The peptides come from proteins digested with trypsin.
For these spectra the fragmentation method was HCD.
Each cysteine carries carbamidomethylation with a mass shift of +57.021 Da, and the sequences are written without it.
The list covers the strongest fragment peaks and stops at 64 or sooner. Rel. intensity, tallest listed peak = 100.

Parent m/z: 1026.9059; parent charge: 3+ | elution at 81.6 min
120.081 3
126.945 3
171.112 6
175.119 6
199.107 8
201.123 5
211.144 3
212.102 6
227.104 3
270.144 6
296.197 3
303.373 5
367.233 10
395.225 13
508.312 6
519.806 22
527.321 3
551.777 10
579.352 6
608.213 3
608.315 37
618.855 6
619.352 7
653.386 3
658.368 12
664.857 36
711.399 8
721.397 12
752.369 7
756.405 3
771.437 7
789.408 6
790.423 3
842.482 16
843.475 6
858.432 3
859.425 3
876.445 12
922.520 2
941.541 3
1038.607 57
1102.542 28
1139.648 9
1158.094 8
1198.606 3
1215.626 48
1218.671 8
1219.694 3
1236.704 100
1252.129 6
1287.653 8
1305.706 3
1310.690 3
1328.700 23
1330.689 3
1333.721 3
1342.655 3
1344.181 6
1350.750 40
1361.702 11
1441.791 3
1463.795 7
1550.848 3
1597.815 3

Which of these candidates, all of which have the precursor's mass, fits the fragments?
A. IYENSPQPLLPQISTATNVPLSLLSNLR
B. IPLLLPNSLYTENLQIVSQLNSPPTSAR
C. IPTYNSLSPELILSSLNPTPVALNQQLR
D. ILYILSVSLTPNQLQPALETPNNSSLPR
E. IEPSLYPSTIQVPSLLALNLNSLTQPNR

The peptide is IPTYNSLSPELILSSLNPTPVALNQQLR (C). Matched ions (b and y): 2 for A, 2 for B, 19 for C, 1 for D and 2 for E.

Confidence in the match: fairly high, 85%
Identified fragments: y11+ = 1236.704; y9+ = 1038.607; b11+ = 1215.626; y12+ = 1350.750; b10+ = 1102.542; b12+ = 1328.700; y9++ = 519.806; y7+ = 842.482; b8+ = 876.445; y5+ = 658.368; y10+ = 1139.648; PT internal = 199.107; y6+ = 771.437; y11++ M+1 = 619.352; NP internal = 212.102; y11++ = 618.855; PTPVAL internal = 579.352; b7+ = 789.408; y1+ = 175.119; VA internal = 171.112; SL internal = 201.123; b8-H2O+ = 858.432; b8-NH3+ = 859.425; b2+ = 211.144; b13+ = 1441.791; y11-NH3+ = 1219.694; y12-NH3+ = 1333.721; y8+ = 941.541; y14+ = 1550.848; PELILS internal = 653.386; PE internal = 227.104; b12-H2O+ = 1310.690; b11-NH3+ = 1198.606